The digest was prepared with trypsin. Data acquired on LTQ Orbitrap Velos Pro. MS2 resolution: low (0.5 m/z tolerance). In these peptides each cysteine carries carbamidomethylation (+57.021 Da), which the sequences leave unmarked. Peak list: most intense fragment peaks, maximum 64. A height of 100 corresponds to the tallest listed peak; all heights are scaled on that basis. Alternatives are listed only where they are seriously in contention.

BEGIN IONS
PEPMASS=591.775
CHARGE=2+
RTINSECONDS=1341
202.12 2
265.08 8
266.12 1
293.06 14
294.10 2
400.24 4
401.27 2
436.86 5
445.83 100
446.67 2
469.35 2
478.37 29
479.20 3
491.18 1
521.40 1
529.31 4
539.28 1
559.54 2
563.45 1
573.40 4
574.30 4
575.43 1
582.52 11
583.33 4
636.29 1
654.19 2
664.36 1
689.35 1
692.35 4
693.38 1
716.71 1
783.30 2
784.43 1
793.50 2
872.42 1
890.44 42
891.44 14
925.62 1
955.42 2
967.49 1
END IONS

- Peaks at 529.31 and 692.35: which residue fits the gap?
  Between the peaks lies a gap of 163.04, matching tyrosine (Y), for which the residue mass is 163.06.

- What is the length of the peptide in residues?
  9 amino acid residues.

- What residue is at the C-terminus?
  R, arginine.

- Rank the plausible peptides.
  YEPTYEPQR
Confidence: 99%

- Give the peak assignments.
  400.24 -> y3, 529.31 -> y4, 692.35 -> y5, 890.44 -> y7, 445.83 -> y7 2+, 293.06 -> b2, 491.18 -> b4, 783.30 -> b6, 436.86 -> y7-H2O 2+, 265.08 -> a2, 582.52 -> parent-H2O 2+, 693.38 -> y5 13C, 784.43 -> b6 13C, 891.44 -> y7 13C